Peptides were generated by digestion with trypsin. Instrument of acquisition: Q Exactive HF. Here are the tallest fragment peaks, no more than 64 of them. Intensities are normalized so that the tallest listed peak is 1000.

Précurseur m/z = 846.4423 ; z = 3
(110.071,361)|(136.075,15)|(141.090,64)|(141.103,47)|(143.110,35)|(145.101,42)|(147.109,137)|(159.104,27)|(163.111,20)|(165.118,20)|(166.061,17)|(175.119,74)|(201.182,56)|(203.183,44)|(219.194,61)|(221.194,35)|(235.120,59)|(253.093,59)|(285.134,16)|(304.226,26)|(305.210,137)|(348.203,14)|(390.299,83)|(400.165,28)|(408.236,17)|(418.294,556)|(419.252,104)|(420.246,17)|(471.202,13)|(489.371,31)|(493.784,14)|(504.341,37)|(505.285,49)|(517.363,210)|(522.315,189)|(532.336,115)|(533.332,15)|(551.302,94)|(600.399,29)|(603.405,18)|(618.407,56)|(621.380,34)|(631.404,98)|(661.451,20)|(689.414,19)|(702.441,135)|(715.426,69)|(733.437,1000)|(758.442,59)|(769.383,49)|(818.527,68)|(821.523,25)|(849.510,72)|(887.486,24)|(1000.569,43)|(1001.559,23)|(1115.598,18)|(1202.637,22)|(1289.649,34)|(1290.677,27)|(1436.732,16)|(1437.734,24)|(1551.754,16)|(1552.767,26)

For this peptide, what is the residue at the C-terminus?
It is arginine (R).

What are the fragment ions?
175.119 -> y1 | 522.315 -> y4 | 621.380 -> y5 | 758.442 -> y6 | 887.486 -> y7 | 1000.569 -> y8 | 1115.598 -> y9 | 1202.637 -> y10 | 1289.649 -> y11 | 1436.732 -> y12 | 1551.754 -> y13 | 419.252 -> b1 | 532.336 -> b2 | 631.404 -> b3 | 702.441 -> b4 | 849.510 -> b5 | 493.784 -> b6^2 | 551.302 -> b7^2 | 769.383 -> b11^2 | 408.236 -> y3-NH3 | 505.285 -> y4-NH3 | 504.341 -> a2 | 603.405 -> a3 | 821.523 -> a5 | 348.203 -> int(PHL) | 471.202 -> int(AFHD) | 110.071 -> Imm-H | 305.210 -> intact tag | 1437.734 -> y12 isotope | 1552.767 -> y13 isotope

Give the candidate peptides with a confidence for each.
[+304.2054]-NLVAFHDFSSDLEHVPHLR 99%

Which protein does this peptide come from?
Proline and arginine rich end leucine rich repeat protein (PRELP, A0A8C2R371), residues 376 to 394.

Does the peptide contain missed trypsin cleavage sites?
None were missed.